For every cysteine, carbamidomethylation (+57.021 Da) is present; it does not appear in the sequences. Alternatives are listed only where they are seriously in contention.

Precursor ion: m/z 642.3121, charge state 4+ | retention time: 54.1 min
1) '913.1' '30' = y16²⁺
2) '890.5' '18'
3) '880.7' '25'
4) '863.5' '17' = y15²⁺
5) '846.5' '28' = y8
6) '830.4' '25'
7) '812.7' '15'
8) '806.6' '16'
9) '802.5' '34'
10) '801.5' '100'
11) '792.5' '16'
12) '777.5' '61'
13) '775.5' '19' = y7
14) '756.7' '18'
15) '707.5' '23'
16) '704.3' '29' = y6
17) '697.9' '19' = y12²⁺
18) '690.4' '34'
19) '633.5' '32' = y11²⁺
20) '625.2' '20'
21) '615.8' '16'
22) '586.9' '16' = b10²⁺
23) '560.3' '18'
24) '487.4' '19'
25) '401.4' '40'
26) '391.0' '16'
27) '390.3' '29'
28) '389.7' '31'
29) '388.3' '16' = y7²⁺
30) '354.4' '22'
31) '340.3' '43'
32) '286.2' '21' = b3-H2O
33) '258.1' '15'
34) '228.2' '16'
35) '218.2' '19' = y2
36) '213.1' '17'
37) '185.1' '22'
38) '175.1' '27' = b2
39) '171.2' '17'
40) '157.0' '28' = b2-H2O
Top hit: SSEFYKVTTEEYQKAAEEVEAK (confident)
Modifications: none
Cleavages seen: 9 of 21
Species: Mus musculus
Order taken from the database: E3-K6, T8-E10, Y12-K14, E17-E20, A21-K22

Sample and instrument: The specimen is from Mus musculus. The proteins underwent trypsin digestion. Fragment m/z values are accurate only to about 0.5.